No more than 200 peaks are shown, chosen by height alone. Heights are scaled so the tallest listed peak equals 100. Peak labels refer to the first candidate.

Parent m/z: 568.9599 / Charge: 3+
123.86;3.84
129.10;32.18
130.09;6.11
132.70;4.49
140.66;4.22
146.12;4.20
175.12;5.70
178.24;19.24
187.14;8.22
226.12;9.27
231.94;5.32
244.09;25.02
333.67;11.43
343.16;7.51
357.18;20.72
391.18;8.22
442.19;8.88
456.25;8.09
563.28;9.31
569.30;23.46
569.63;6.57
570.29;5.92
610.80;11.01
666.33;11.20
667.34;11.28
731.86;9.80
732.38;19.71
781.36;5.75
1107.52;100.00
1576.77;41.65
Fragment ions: y1 at 175.12, b2-NH3 at 226.12, internal NE at 244.09, internal NEL at 357.18, y6++ at 391.18, internal PQTN(+0.98) at 442.19, precursor-NH3+++ at 563.28, y10++ at 610.80, y5 at 666.33, y11++ at 667.34, y12++ at 731.86, y6 at 781.36, y9 at 1107.52, y13 at 1576.77
Hits:
- KNELIPQTN(+0.98)GYRDR [secure]
Modifications: deamidation on N9
Formula: C72H117N23O25
Error: -0.7 ppm
Cleavages seen: 8 of 13
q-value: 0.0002
Protein match: RNA-binding protein 5-like (LOC113499212, A0A7E5W5A0)
Taxon: Trichoplusia ni
Measured neutral mass: 1703.858 Da

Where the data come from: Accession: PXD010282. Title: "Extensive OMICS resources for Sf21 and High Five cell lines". Organisms in this study: Spodoptera frugiperda and Trichoplusia ni. Sample details: strain: High Five; material: cells; extract: tryptic peptides, high pH reversed-phase prefractionated; method: MaxQuant Andromeda peak list, HCD FTMS. Enzymatic digestion was performed using trypsin. Fragment peaks have been charge-reduced to 1+ wherever their charge could be determined.